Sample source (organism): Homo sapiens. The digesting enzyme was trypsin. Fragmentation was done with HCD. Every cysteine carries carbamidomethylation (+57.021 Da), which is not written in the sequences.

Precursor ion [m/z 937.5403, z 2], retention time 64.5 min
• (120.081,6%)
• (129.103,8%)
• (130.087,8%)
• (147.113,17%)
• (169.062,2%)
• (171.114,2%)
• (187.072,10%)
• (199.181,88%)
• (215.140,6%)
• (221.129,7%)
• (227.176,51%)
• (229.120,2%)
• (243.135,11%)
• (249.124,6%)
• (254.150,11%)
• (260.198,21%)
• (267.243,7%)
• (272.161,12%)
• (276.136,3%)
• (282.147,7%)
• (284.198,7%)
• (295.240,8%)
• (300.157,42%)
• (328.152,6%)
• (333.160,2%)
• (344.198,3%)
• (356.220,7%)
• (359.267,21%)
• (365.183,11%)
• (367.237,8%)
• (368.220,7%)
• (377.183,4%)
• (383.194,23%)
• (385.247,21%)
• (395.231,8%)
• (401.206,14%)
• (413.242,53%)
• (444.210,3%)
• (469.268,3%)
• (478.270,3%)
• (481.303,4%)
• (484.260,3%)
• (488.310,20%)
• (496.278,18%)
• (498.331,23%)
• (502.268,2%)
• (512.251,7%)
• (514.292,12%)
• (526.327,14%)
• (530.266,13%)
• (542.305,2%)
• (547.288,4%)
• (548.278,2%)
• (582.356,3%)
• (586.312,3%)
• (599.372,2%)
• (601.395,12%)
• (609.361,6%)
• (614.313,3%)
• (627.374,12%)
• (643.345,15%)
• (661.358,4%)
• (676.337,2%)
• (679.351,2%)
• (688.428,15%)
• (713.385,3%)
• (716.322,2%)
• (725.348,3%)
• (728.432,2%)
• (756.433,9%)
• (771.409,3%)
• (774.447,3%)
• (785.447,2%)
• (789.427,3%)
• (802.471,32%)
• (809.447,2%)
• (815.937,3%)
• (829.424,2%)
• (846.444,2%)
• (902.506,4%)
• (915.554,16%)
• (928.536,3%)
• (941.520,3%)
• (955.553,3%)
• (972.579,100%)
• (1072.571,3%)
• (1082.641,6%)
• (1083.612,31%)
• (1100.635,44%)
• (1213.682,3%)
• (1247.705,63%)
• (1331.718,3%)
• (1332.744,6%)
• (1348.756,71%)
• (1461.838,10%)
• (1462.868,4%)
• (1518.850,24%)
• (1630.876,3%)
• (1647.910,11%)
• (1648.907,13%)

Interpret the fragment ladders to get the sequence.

The precursor appears at m/z 937.5403 with charge 2+; its neutral mass is 1873.066 Da.

y series, C-terminal residue first, counted from water plus a proton (19.018):
y1 147.113: +128.095 = K
y2 260.198: +113.085 = L/I
y3 359.267: +99.069 = V
y4 488.310: +129.043 = E
y5 601.395: +113.085 = L/I
y6 688.428: +87.033 = S
y7 802.471: +114.043 = N
y8 915.554: +113.083 = L/I
y9 972.579: +57.025 = G
y10 1100.635: +128.056 = Q
y11 1247.705: +147.070 = F
y12 1348.756: +101.051 = T
y13 1461.838: +113.082 = L/I
y14 1518.850: +57.012 = G
y15 1647.910: +129.060 = E
Last y ion to MH+: 226.16 = perhaps L/I + L/I

b ions in order from the N-terminus, measured from a proton (1.007):
b2 227.176: +226.169 = perhaps L/I + L/I
b3 356.220: +129.044 = E
b4 413.242: +57.022 = G
b5 526.327: +113.085 = L/I
b6 627.374: +101.047 = T
b7 774.447: +147.073 = F
b8 902.506: +128.059 = Q

Putting the steps together: [226.169]EGLTFQGLNSLEVLK. This is not a full sequence. L stands for leucine or isoleucine, which have the same mass.

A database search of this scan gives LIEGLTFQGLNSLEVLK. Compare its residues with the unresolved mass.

226.169 = LI (calculated 226.168)
The peptide's calculated mass is 1873.056 Da.

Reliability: 99%
Annotated peaks: y1 at 147.113, y2 at 260.198, y3 at 359.267, y4 at 488.310, y5 at 601.395, y6 at 688.428, y7 at 802.471, y8 at 915.554, y9 at 972.579, y10 at 1100.635, y11 at 1247.705, y12 at 1348.756, y13 at 1461.838, y14 at 1518.850, y15 at 1647.910, b2 at 227.176, b3 at 356.220, b4 at 413.242, b5 at 526.327, b6 at 627.374, b7 at 774.447, b8 at 902.506, y1-H2O at 129.103, y1-NH3 at 130.087, y7-NH3 at 785.447, y9-NH3 at 955.553, y10-NH3 at 1083.612, y10-NH3^2+ at 542.305, y12-NH3 at 1331.718, y15-NH3 at 1630.876, y15-NH3^2+ at 815.937, b4-H2O at 395.231, b6-H2O at 609.361, b7-H2O at 756.433, b9-H2O at 941.520, a2 at 199.181, a4 at 385.247, a5 at 498.331, parent-H2O^2+ at 928.536, int EG-H2O at 169.062, int GL at 171.114, int EG at 187.072, int LT at 215.140, int TF-CO at 221.129, int EV at 229.120, int IE at 243.135, int TF at 249.124, int GLT-H2O at 254.150, int GLT at 272.161, int FQ at 276.136, int IEG-H2O at 282.147, int IEG at 300.157, int FQG at 333.160, int TFQ at 377.183, int EGLT at 401.206, int NSLE at 444.210, F immonium at 120.081, y15 13C at 1648.907